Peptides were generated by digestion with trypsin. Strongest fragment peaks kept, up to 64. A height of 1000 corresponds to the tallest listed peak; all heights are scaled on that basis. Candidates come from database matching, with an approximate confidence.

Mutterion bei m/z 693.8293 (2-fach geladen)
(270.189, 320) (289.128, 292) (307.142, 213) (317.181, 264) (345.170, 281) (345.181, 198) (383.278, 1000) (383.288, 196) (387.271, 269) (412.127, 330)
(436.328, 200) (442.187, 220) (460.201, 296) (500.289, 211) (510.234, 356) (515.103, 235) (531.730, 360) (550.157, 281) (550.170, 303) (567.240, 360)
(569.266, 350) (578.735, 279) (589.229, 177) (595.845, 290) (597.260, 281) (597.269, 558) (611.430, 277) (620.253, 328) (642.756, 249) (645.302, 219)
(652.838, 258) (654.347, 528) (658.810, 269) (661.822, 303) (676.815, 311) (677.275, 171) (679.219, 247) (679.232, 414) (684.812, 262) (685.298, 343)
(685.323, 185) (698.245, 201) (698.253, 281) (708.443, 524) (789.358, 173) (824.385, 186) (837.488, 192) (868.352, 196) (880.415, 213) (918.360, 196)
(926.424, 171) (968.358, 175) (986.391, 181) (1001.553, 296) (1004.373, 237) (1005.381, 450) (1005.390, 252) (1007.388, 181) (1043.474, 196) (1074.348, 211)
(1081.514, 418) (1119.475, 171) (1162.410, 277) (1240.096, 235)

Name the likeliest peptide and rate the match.
RLIPIDEY[+79.9663]C[+57.0215]K 99%

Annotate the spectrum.
- 307.142: y2
- 550.170: y3
- 679.219: y4
- 1004.373: y7
- 270.189: b2
- 383.278: b3
- 708.443: b6
- 837.488: b7
- 684.812: prec-H2O++
- 685.323: prec-NH3++

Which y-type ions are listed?
y2, y3, y4 and y7.

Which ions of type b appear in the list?
b2, b3, b6 and b7.